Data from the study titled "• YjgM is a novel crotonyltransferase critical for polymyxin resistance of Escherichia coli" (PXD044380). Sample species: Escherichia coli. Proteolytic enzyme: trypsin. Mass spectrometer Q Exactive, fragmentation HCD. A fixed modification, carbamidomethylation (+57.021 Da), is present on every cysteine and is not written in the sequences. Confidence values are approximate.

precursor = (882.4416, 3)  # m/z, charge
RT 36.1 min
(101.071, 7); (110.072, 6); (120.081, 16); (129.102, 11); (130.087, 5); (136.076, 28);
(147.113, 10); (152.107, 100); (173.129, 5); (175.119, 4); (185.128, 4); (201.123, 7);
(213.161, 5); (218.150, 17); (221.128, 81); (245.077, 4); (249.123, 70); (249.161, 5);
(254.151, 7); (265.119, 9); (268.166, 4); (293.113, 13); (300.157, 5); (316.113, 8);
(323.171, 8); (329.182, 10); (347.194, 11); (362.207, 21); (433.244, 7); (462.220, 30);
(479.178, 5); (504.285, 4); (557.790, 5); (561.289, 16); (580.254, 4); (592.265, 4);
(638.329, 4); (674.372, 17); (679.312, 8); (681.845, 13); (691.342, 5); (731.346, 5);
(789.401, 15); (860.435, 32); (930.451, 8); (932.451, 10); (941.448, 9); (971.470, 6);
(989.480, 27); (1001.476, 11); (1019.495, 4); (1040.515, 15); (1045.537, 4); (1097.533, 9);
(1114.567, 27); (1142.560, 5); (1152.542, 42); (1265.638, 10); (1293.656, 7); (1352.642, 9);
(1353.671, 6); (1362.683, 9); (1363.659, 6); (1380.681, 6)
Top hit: TFIAAQGHDVGK(+68.03)SLYEADLVDEAK
Chance of being right: 0.90
Monoisotopic mass: 2644.3021 Da; Precursor mass error: +0.3 ppm; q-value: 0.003; From protein: Phosphoglycerate kinase (pgk, Q8XD03); Residues: 220-243; Organism: Escherichia coli; Precursor neutral mass: 2644.303 Da
Assignments: 101.07 = immonium Q, 110.07 = immonium H, 120.08 = immonium F, 129.10 = y(1)-H2O, 130.09 = y(1)-NH3, 136.08 = immonium Y, 147.11 = y(1), 185.13 = IA internal, 201.12 = y(2)-NH3, 213.16 = LV internal, 218.15 = y(2), 221.13 = a(2), 245.08 = DE internal, 249.12 = b(2), 254.15 = GK(+68.03) internal, 265.12 = YE-CO internal, 293.11 = YE internal, 300.16 = ADL internal, 316.11 = EAD internal, 329.18 = y(3)-H2O, 347.19 = y(3), 362.21 = b(3), 433.24 = b(4), 462.22 = y(4), 479.18 = YEAD internal, 504.29 = b(5), 561.29 = y(5), 638.33 = b(12)-H2O^2, 674.37 = y(6), 681.85 = b(13)-H2O^2, 789.40 = y(7), 860.44 = y(8), 941.45 = b(9), 971.47 = y(9)-H2O, 989.48 = y(9), 1040.52 = b(10), 1097.53 = b(11), 1142.56 = y(21)^2, 1152.54 = y(10), 1265.64 = y(11), 1293.66 = b(12), 1362.68 = b(13)-H2O, 1363.66 = b(13)-NH3, 1380.68 = b(13)